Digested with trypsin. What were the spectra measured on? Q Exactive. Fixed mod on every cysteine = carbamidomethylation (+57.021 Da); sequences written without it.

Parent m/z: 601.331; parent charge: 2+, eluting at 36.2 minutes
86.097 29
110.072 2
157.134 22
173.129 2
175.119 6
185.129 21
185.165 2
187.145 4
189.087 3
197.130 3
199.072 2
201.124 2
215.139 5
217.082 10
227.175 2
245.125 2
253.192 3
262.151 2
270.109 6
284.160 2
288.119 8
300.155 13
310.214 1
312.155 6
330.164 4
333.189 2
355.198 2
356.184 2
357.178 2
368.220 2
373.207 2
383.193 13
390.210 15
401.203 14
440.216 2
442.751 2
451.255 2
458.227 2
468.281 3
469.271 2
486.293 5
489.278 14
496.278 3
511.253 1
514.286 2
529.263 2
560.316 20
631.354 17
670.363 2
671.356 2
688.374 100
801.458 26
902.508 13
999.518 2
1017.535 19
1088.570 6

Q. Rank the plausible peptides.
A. {"LADTLGAAVGASR": "99%"}

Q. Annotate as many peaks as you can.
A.
86.10 → imm(L/I)
157.13 → a2
175.12 → y1
185.13 → b2
187.15 → TL-CO internal
189.09 → DT-CO internal
197.13 → TL-H2O internal
199.07 → DT-H2O internal
215.14 → TL internal
217.08 → DT internal
245.13 → y2-NH3
262.15 → y2
270.11 → ADT-H2O internal
288.12 → ADT internal
300.16 → b3
312.16 → DTL-H2O internal
330.16 → DTL internal
333.19 → y3
373.21 → a4
383.19 → b4-H2O
390.21 → y4
401.20 → b4
442.75 → y10-H2O(2+)
486.29 → a5
489.28 → y5
496.28 → b5-H2O
514.29 → b5
560.32 → y6
631.35 → y7
670.36 → y8-H2O
688.37 → y8
801.46 → y9
902.51 → y10
999.52 → y11-H2O
1017.54 → y11
1088.57 → y12

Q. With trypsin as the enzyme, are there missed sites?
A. No missed cleavages.

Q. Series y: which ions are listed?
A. y1, y2, y3, y4, y5, y6, y7, y8, y9, y10, y11 and y12.

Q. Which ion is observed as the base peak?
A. m/z 688.374 is due to y8, that is, the last 8 residues (GAAVGASR), charge 1+.